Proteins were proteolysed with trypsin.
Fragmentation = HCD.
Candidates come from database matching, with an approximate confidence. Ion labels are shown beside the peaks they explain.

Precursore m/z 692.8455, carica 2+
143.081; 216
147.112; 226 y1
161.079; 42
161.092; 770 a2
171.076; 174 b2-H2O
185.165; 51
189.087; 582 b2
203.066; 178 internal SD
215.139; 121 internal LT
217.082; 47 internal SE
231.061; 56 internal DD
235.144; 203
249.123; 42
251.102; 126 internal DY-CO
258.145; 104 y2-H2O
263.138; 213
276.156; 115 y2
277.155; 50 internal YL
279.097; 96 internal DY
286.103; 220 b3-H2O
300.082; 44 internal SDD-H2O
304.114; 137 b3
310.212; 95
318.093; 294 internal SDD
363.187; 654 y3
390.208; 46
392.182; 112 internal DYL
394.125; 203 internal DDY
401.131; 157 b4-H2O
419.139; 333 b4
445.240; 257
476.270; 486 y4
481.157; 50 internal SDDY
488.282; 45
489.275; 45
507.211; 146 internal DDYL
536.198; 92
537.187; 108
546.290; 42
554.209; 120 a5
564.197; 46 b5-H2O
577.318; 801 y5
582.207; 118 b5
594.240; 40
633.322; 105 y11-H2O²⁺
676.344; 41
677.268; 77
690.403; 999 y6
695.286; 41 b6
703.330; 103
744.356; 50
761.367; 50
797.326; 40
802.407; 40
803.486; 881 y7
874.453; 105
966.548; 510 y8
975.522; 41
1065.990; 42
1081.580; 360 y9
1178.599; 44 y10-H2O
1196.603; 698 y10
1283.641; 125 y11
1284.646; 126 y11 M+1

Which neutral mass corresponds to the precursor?
It comes to 1383.676 Da, via (m/z − 1.00728) × 2.

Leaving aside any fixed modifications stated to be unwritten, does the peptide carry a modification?
No, nothing to report.

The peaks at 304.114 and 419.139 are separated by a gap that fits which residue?
The match is aspartate (D): gap 115.025, residue mass 115.027.

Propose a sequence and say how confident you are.
- TSDDYLLTLSEK - confident, 99%

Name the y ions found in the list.
y1, y2, y3, y4, y5, y6, y7, y8, y9, y10 and y11.